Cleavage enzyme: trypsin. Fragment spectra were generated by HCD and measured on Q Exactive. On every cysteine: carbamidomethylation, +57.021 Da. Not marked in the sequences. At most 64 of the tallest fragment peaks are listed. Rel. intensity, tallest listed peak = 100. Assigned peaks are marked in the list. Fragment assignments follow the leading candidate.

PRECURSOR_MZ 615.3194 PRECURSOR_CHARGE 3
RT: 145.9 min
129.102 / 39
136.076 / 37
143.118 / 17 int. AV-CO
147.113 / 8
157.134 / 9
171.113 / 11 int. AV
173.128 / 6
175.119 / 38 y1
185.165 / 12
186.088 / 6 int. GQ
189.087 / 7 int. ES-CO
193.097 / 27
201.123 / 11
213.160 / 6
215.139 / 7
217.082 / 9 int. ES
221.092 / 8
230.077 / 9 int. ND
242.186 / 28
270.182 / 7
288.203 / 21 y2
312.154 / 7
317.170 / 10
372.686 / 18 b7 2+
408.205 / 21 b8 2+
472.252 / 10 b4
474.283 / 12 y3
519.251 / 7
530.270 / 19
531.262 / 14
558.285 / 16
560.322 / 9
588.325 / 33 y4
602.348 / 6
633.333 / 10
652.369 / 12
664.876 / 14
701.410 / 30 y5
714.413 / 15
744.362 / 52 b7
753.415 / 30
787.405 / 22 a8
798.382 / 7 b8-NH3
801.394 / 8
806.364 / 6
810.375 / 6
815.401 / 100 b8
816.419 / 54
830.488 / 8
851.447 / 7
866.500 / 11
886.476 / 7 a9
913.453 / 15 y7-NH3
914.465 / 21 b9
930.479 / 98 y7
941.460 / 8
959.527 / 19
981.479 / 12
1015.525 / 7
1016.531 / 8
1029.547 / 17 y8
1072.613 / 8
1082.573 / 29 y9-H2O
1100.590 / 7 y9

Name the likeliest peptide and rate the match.
SRVESGQAVNDLNWLR
Match probability: 99%

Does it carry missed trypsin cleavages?
1, C-terminal to R2.

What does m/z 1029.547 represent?
Peak at m/z 1029.547, assigned y8: the last 8 residues (VNDLNWLR), charge 1+.

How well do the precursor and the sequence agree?
The mass error is +1.5 ppm, as the calculated m/z is 615.3185.

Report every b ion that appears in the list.
b4, b7, b8 and b9.